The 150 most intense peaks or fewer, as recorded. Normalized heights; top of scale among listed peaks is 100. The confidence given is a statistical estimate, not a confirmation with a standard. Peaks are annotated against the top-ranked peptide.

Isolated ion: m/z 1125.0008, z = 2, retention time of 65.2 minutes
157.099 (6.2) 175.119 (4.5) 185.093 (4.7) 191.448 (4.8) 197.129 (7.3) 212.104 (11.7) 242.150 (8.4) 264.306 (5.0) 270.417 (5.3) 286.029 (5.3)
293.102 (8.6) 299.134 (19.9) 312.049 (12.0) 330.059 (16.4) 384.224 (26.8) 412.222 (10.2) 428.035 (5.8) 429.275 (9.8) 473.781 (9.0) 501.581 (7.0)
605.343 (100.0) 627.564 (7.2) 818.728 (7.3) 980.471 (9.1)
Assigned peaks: 980.47 = y8, 185.09 = b2 +SP, 299.13 = b3 +N, 412.22 = b4 +I, 157.10 = a2, 384.22 = a4
Putative peptide: SPNIYFADVM[Oxidation]DGEEEFIEK (tentative)
Observed mass: 2247.987 Da

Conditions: Enzyme: trypsin.